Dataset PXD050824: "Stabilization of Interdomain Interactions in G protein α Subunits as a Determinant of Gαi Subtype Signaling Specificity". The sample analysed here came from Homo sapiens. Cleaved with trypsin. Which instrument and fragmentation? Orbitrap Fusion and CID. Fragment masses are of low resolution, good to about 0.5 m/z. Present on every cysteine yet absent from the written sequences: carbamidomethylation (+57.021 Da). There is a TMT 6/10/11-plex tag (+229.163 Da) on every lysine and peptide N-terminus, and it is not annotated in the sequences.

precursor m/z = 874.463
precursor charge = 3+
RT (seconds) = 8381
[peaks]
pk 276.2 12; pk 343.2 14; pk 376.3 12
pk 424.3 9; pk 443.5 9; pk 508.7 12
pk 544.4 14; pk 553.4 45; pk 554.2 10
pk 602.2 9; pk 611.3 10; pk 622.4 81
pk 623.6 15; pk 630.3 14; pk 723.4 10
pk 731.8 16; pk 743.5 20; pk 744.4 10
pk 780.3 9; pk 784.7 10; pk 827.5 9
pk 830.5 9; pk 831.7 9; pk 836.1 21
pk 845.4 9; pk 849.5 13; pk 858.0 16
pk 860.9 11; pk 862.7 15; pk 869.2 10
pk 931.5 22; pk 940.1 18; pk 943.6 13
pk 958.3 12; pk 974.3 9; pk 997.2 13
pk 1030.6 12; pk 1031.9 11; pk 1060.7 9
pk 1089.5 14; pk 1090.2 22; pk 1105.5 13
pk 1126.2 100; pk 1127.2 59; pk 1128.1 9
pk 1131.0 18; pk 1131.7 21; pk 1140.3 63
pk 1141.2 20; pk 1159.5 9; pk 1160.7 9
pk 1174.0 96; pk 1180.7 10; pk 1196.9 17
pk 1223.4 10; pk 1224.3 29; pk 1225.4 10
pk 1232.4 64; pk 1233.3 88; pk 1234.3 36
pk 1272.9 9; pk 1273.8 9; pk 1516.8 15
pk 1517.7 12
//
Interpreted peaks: y5(2+) (424.3) | y7 +EE (1105.5) | y7(2+) (553.4) | y10(2+) +IED (731.8) | y14(2+) (940.1) | y16(2+) +WL (1089.5) | y17(2+) +T (1140.3) | b1 +L (343.2) | b3 +TW (630.3) | b4 +L (743.5) | b7 +EAS (1030.6) | b8 +E (1159.5) | b9 +I (1272.9) | b11 +ED (1516.8) | b16(2+) (1180.7) | b17(2+) +S (1224.3) | y5-NH3 (830.5) | b6 or b14-H2O(2+) (943.6) | b15(2+) or y17-H2O(2+) (1131.0) | b4 M+1 (744.4) | b11 M+1 (1517.7)
Shortlist: {"LTWLEASEIEDEEEKVSR": 0.99}
Chemical formula: C109[13C]8H187N25[15N]2O40; Calculated mass: 2620.3638 Da; Explained intensity: 28%; Backbone bonds with an ion: 11 of 17; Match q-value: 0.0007; Protein match: Arf-GAP with Rho-GAP domain, ANK repeat and PH domain-containing protein 1 (ARAP1, Q96P48); Protein positions: 1049-1066; Taxon: Homo sapiens; Precursor neutral mass: 2620.367 Da; Residues whose order the peaks leave open: E5-S7, E10-D11, E14-V16